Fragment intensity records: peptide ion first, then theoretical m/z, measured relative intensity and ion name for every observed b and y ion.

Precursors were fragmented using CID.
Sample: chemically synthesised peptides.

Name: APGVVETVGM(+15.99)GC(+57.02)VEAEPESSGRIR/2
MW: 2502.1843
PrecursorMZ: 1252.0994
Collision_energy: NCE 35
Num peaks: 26
553.298 3 b6
654.346 1 b7
675.390 17 y6
745.357 6 y13^2
753.414 4 b8
804.432 1 y7
810.436 1 b9
875.896 3 y16^2
901.485 57 y8
925.430 3 y17^2
957.471 1 b10
975.954 7 y18^2
1014.492 1 b11
1030.528 3 y9
1040.475 1 y19^2
1101.565 24 y10
1168.054 100 y22^2
1174.523 14 b12
1216.581 3 y23^2
1230.607 4 y11
1329.676 3 y12
1402.634 6 b14
1473.671 1 b15
1546.728 4 y14
1602.714 11 b16
1828.809 4 b18

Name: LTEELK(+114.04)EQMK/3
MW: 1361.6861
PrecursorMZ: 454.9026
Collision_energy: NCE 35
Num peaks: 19
147.113 3 y1
215.139 18 b2
278.153 8 y2
389.200 32 y5^2
406.212 17 y3
414.727 9 b6^2
445.742 18 y6^2
473.224 7 b4
479.248 2 b7^2
510.263 5 y7^2
535.254 35 y4
543.277 3 b8^2
574.784 88 y8^2
586.308 9 b5
608.798 4 b9^2
625.308 100 y9^2
777.392 5 y5
890.476 3 y6
1019.519 1 y7

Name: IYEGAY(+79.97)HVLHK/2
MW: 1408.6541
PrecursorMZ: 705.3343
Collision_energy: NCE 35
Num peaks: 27
277.155 21 b2
284.172 14 y2
397.256 13 y3
406.197 9 b3
438.710 3 y6^2
457.676 1 b7^2
463.219 5 b4
474.229 2 y7^2
496.324 17 y4
502.739 54 y8^2
507.210 3 b8^2
534.256 17 b5
563.752 1 b9^2
567.261 53 y9^2
632.282 80 b10^2
633.383 29 y5
648.792 100 y10^2
777.286 13 b6
876.413 41 y6
914.344 18 b7
947.450 15 y7
1004.471 92 y8
1013.413 28 b8
1126.497 71 b9
1133.514 32 y9
1263.556 23 b10
1296.577 3 y10

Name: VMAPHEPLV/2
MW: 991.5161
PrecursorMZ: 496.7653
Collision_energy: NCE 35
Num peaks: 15
231.116 34 b2
302.153 11 b3
328.223 8 y3
381.711 13 y7^2
399.206 1 b4
438.226 43 b8^2
447.231 10 y8^2
457.266 2 y4
536.265 2 b5
594.325 5 y5
665.308 8 b6
691.377 32 y6
762.360 100 b7
875.444 25 b8
893.455 7 y8

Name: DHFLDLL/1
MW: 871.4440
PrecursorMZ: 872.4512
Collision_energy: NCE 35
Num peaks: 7
253.093 2 b2
400.162 17 b3
513.246 13 b4
620.365 7 y5
628.273 38 b5
741.357 100 b6
757.424 6 y6

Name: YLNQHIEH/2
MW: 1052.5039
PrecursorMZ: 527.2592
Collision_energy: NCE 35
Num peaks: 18
156.077 5 y1
268.135 1 y4^2
277.155 15 b2
285.119 5 y2
385.203 6 b6^2
389.186 23 y6^2
391.198 5 b3
398.203 9 y3
445.728 18 y7^2
449.725 11 b7^2
519.256 100 b4
535.262 11 y4
656.315 7 b5
663.321 11 y5
769.399 10 b6
777.364 63 y6
890.448 1 y7
898.442 29 b7

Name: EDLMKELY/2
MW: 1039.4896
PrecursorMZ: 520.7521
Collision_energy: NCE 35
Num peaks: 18
182.081 100 y1
245.077 9 b2
276.655 4 y4^2
295.165 23 y2
342.175 14 y5^2
358.161 16 b3
373.673 6 b6^2
398.717 9 y6^2
424.208 9 y3
430.215 50 b7^2
456.231 4 y7^2
489.201 16 b4
552.303 64 y4
617.296 4 b5
683.343 23 y5
746.339 14 b6
796.427 13 y6
859.423 64 b7

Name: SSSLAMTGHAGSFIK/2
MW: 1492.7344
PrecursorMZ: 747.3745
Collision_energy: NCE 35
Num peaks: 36
260.197 3 y2
262.103 3 b3
375.187 5 b4
407.265 6 y3
408.722 1 y8^2
446.225 9 b5
459.246 5 y9^2
472.219 2 b10^2
494.297 7 y4
500.729 3 b11^2
524.766 10 y10^2
544.245 3 b12^2
551.319 38 y5
560.284 28 y11^2
577.265 5 b6
616.826 20 y12^2
617.780 16 b13^2
622.356 33 y6
660.342 51 y13^2
674.322 4 b14^2
678.313 4 b7
703.858 18 y14^2
735.334 3 b8
759.415 29 y7
816.436 94 y8
872.393 16 b9
917.484 100 y9
943.430 19 b10
1000.452 8 b11
1048.524 99 y10
1087.484 13 b12
1119.562 64 y11
1232.646 2 y12
1234.552 12 b13
1319.678 5 y13
1347.636 33 b14

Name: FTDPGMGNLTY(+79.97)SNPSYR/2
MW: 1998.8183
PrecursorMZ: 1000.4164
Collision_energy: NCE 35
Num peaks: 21
522.267 11 y4
636.310 4 y5
649.265 4 b6
706.286 2 b7
723.342 8 y6
770.319 1 y13^2
818.845 100 y14^2
820.329 16 b8
876.358 17 y15^2
933.413 5 b9
966.372 7 y7
1034.461 3 b10
1067.419 10 y8
1180.503 5 y9
1277.491 4 b11
1294.546 3 y10
1351.568 10 y11
1364.523 1 b12
1478.566 4 b13
1482.608 2 y12
1636.682 1 y14

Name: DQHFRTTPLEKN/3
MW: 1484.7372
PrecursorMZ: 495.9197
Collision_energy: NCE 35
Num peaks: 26
244.093 20 b2
261.156 7 y2
300.671 41 y5^2
342.664 15 b5^2
351.195 4 y6^2
381.152 18 b3
390.198 8 y3
393.188 15 b6^2
401.719 1 y7^2
443.712 90 b7^2
479.769 28 y8^2
503.282 3 y4
528.220 7 b4
548.780 27 b9^2
553.304 48 y9^2
600.335 90 y5
613.302 100 b10^2
621.833 87 y10^2
677.349 38 b11^2
684.321 23 b5
685.862 37 y11^2
701.383 7 y6
785.369 13 b6
802.430 6 y7
886.417 14 b7
1225.596 1 b10

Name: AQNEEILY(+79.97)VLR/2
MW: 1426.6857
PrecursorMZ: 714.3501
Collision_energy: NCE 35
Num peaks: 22
200.103 1 b2
288.203 19 y2
314.146 5 b3
372.196 3 y5^2
387.271 36 y3
443.188 20 b4
493.260 2 y7^2
557.781 10 y8^2
572.231 31 b5
614.802 39 y9^2
630.301 100 y4
678.832 16 y10^2
685.315 50 b6
743.385 99 y5
798.399 31 b7
856.469 100 y6
985.512 61 y7
1041.429 20 b8
1114.554 27 y8
1140.497 21 b9
1228.597 81 y9
1253.581 29 b10

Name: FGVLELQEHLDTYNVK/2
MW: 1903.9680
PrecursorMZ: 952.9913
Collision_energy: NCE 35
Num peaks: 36
304.166 8 b3
360.224 14 y3
417.250 5 b4
495.256 2 y8^2
523.287 19 y4
527.272 1 b9^2
546.292 15 b5
623.807 3 y10^2
624.335 84 y5
641.327 8 b11^2
659.376 14 b6
680.349 17 y11^2
691.851 7 b12^2
739.362 71 y6
744.870 18 y12^2
773.383 7 b13^2
787.435 13 b7
801.412 64 y13^2
830.404 31 b14^2
850.946 19 y14^2
852.446 55 y7
879.457 31 y15^2
916.477 22 b8
989.505 100 y8
1053.536 44 b9
1118.548 86 y9
1166.620 58 b10
1246.606 64 y10
1281.647 99 b11
1359.690 77 y11
1382.695 18 b12
1488.733 33 y12
1545.758 23 b13
1601.817 7 y13
1659.801 19 b14
1758.870 17 b15

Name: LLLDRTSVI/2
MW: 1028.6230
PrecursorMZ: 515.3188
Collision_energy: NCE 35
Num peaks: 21
227.175 24 b2
231.170 7 y2
288.179 2 y5^2
318.202 1 y3
340.259 4 b3
345.693 1 y6^2
356.721 2 b6^2
400.237 5 b7^2
402.235 11 y7^2
419.250 4 y4
449.771 54 b8^2
455.286 3 b4
458.777 11 y8^2
575.351 4 y5
611.388 8 b5
690.378 20 y6
712.435 6 b6
799.467 18 b7
803.462 100 y7
898.536 53 b8
916.546 5 y8

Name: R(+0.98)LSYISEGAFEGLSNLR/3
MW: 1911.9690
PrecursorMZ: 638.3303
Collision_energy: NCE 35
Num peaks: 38
245.143 2 y4^2
271.176 4 b2
288.203 35 y2
317.682 3 b5^2
330.195 1 y6^2
358.208 4 b3
394.717 3 y7^2
402.246 58 y3
454.230 7 b8^2
468.251 23 y8^2
489.278 96 y4
503.769 14 y9^2
521.272 10 b4
532.280 4 y10^2
563.282 46 b10^2
596.801 17 y11^2
602.362 29 y5
627.804 72 b11^2
634.356 2 b5
656.314 20 b12^2
659.383 100 y6
712.856 72 b13^2
756.372 68 b14^2
778.391 6 y14^2
788.426 36 y7
813.394 11 b15^2
821.907 8 y15^2
850.430 9 b7
869.936 32 b16^2
878.449 5 y16^2
907.452 8 b8
935.495 15 y8
978.489 42 b9
1006.532 3 y9
1063.553 2 y10
1125.557 15 b10
1254.600 4 b11
1311.622 13 b12